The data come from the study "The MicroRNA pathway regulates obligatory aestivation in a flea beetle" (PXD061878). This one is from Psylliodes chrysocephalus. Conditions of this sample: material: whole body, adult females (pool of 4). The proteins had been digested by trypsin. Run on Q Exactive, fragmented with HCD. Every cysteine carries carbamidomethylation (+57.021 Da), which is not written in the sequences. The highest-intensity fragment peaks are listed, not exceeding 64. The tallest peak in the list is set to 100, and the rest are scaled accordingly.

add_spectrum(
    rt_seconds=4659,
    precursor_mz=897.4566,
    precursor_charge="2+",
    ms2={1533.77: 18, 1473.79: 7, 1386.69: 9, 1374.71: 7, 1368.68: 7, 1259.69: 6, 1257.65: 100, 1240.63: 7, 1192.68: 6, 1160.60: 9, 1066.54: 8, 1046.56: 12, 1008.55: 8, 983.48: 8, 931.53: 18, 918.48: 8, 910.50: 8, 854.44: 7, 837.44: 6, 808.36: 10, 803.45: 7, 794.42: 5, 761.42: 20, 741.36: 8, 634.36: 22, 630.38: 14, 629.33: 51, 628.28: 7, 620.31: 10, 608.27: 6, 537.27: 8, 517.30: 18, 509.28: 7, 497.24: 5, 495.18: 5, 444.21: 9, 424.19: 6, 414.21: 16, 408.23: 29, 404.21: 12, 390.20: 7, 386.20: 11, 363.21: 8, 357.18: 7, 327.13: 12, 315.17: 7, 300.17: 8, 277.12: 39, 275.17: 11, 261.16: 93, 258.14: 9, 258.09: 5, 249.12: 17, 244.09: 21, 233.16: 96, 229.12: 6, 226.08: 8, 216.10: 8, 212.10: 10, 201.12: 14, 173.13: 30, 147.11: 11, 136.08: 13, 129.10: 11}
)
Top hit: FIFEPNDGLMLLEQK (prob. 90%)
Calculated mass: 1792.9070 Da; Observed mass: 1792.899 Da
Peak identities:
| m/z | ion |
|---|---|
| 129.10 | y1-H2O |
| 147.11 | y1 |
| 212.10 | internal PN |
| 233.16 | a2 |
| 249.12 | internal FE-CO |
| 258.14 | y2-NH3 |
| 261.16 | b2 |
| 275.17 | y2 |
| 277.12 | internal FE |
| 327.13 | internal PND |
| 386.20 | y3-H2O |
| 404.21 | y3 |
| 408.23 | b3 |
| 497.24 | internal PNDGL |
| 509.28 | a4 |
| 517.30 | y4 |
| 537.27 | b4 |
| 628.28 | internal PNDGLM |
| 629.33 | y11++ |
| 630.38 | y5 |
| 761.42 | y6 |
| 931.53 | y8 |
| 1046.56 | y9 |
| 1160.60 | y10 |
| 1240.63 | y11-NH3 |
| 1257.65 | y11 |
| 1368.68 | y12-H2O |
| 1386.69 | y12 |
| 1533.77 | y13 |